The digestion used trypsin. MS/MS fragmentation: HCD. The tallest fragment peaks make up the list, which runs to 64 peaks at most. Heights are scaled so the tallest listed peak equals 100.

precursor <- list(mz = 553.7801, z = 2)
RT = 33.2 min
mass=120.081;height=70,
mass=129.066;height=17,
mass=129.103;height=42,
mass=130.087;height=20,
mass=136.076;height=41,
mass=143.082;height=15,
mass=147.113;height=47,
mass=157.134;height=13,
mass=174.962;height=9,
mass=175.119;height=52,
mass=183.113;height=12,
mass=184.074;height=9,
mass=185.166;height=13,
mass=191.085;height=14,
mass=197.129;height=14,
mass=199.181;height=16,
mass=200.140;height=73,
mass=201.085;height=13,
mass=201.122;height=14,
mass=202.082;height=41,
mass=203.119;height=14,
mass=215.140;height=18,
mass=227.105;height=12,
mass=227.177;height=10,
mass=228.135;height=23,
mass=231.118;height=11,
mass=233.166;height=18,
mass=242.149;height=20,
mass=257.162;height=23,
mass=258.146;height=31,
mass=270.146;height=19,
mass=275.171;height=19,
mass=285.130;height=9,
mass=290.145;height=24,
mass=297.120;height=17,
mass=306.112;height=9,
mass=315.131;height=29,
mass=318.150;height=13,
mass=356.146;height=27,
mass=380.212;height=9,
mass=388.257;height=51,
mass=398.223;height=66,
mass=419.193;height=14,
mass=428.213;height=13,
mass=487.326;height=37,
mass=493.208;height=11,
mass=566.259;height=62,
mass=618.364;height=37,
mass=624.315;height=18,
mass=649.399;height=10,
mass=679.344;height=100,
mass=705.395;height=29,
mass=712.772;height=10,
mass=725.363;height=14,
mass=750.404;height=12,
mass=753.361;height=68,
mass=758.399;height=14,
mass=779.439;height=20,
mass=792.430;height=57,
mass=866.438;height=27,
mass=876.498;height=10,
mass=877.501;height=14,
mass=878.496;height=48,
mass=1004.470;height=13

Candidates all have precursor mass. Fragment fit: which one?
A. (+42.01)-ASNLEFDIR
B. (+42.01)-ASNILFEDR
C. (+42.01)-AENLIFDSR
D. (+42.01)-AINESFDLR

The answer is B. In terms of matched b and y ions, the counts are 6 for A, 9 for B, 2 for C and 1 for D.

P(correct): 99%
Assignments: {"120.08": "Imm-F", "175.12": "y1", "201.09": "b2", "290.15": "y2", "297.12": "b3-H2O", "315.13": "b3", "419.19": "y3", "428.21": "b4", "566.26": "y4", "679.34": "y5", "792.43": "y6"}
Apparently also in the isolation window: LFHPEEISSMVLQK (3+), giving y1 147.11, y2 275.17, y3 388.26, b3 398.22, y4 487.33, y5 618.36, b5 624.32, y6 705.40, b6 753.36, b7 866.44